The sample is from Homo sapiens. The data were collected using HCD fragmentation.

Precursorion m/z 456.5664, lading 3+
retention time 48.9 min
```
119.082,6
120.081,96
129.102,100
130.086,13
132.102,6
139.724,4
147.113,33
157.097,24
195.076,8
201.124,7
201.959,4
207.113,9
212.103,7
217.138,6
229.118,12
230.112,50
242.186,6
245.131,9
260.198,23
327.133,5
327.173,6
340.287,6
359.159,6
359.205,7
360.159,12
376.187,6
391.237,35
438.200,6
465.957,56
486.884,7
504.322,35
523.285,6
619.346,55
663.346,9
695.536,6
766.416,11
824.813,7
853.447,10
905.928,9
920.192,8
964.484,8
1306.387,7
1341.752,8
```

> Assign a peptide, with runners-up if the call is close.
- GVTQESFDLMIK (0.99)

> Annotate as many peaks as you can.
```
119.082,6 ?
120.081,96 F immonium
129.102,100 a2
130.086,13 y1-NH3
132.102,6 ?
139.724,4 ?
147.113,33 y1
157.097,24 b2
195.076,8 ?
201.124,7 VT internal
201.959,4 ?
207.113,9 ?
212.103,7 TQ-H2O internal
217.138,6 LM-CO internal
229.118,12 DL internal
230.112,50 TQ internal
242.186,6 y2-H2O
245.131,9 LM internal
260.198,23 y2
327.133,5 ?
327.173,6 ?
340.287,6 ?
359.159,6 ?
359.205,7 ?
360.159,12 DLM internal
376.187,6 FDL internal
391.237,35 y3
438.200,6 ?
465.957,56 ?
486.884,7 ?
504.322,35 y4
523.285,6 ?
619.346,55 y5
663.346,9 ?
695.536,6 ?
766.416,11 y6
824.813,7 ?
853.447,10 y7
905.928,9 ?
920.192,8 ?
964.484,8 y8-H2O
1306.387,7 ?
1341.752,8 ?
```

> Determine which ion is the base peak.
Ion: a2. m/z: 129.102. Corresponds to the first 2 residues (GV), charge 1+, minus CO.

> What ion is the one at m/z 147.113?
You are looking at y1 at m/z 147.113, which corresponds to the last residue (K), charge 1+.

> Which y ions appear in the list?
y1, y2, y3, y4, y5, y6 and y7.